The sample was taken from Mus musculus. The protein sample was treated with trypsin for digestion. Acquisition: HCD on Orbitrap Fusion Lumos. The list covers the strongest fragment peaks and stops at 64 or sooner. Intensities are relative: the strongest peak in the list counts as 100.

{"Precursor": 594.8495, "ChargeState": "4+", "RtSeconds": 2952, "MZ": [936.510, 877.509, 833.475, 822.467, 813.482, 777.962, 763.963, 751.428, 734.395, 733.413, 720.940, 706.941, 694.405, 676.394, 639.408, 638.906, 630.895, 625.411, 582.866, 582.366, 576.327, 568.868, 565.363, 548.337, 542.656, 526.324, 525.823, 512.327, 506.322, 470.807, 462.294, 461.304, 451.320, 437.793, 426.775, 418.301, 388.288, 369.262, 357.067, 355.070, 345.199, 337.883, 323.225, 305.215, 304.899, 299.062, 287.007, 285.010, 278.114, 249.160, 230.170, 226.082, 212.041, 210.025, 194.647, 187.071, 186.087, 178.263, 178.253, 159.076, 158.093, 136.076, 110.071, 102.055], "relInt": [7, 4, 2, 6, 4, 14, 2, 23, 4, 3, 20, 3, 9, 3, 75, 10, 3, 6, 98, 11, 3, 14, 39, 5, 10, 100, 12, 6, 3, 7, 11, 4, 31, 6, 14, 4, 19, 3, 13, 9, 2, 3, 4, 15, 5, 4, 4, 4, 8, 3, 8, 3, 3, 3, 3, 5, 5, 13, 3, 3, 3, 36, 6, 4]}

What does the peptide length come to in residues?
Number of residues: 13.

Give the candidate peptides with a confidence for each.
(+304.21)-K(+304.21)DAQILYNAGENK(+304.21)
Chance of being right: 99%

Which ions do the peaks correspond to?
immonium E: 102.06
immonium Y: 136.08
internal NA-CO: 158.09
internal DA-CO: 159.08
internal NA: 186.09
internal DA: 187.07
internal YN: 278.11
tag ion: 305.22
b1++: 369.26
b2++: 426.78
y1: 451.32
b3++: 462.29
b4++: 526.32
y2-NH3: 548.34
y2: 565.36
b5++: 582.87
b6-NH3++: 630.90
b6++: 639.41
y3-H2O: 676.39
y3: 694.41
b7++: 720.94
y4-H2O: 733.41
y4-NH3: 734.40
y4: 751.43
b8++: 777.96
b9++: 813.48
y5: 822.47
b10-NH3++: 833.48
y6: 936.51

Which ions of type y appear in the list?
y1, y2, y3, y4, y5 and y6.

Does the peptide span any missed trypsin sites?
1 missed, following K1.

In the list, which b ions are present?
b1, b2, b3, b4, b5, b6, b7, b8 and b9.